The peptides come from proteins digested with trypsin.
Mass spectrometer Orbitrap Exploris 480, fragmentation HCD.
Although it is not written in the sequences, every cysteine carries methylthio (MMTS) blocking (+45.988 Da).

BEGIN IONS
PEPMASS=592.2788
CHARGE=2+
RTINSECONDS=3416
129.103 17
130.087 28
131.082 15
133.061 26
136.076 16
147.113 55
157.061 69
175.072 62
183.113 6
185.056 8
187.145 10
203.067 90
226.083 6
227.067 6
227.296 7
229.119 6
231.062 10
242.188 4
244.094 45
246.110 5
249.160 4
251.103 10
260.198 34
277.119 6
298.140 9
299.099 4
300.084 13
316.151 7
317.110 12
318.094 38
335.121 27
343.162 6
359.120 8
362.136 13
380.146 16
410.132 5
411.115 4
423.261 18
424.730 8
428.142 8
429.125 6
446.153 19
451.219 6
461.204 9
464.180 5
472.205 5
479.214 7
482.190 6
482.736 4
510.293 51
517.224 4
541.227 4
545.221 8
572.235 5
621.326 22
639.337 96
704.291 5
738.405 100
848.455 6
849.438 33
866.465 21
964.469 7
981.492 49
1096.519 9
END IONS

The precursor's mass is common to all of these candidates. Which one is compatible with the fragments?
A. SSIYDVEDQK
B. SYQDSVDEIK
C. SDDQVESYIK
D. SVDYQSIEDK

The answer is C. Matched ions (b and y): 4 for A, 4 for B, 13 for C and 2 for D.

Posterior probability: 0.99
Identified fragments:
| m/z | ion |
|---|---|
| 129.103 | y1-H2O |
| 130.087 | y1-NH3 |
| 136.076 | imm(Y) |
| 147.113 | y1 |
| 175.072 | a2 |
| 185.056 | b2-H2O |
| 203.067 | b2 |
| 229.119 | int. VE |
| 231.062 | int. DD |
| 242.188 | y2-H2O |
| 244.094 | int. DQ |
| 251.103 | int. SY |
| 260.198 | y2 |
| 298.140 | int. VES-H2O |
| 300.084 | b3-H2O |
| 316.151 | int. VES |
| 318.094 | b3 |
| 343.162 | int. DQV |
| 359.120 | int. DDQ |
| 362.136 | int. ESY-H2O |
| 380.146 | int. ESY |
| 423.261 | y3 |
| 424.730 | y7-H2O²⁺ |
| 428.142 | b4-H2O |
| 429.125 | b4-NH3 |
| 446.153 | b4 |
| 472.205 | int. DQVE |
| 479.214 | int. VESY |
| 482.736 | y8-NH3²⁺ |
| 510.293 | y4 |
| 517.224 | a5 |
| 545.221 | b5 |
| 621.326 | y5-H2O |
| 639.337 | y5 |
| 738.405 | y6 |
| 848.455 | y7-H2O |
| 849.438 | y7-NH3 |
| 866.465 | y7 |
| 964.469 | y8-NH3 |
| 981.492 | y8 |
| 1096.519 | y9 |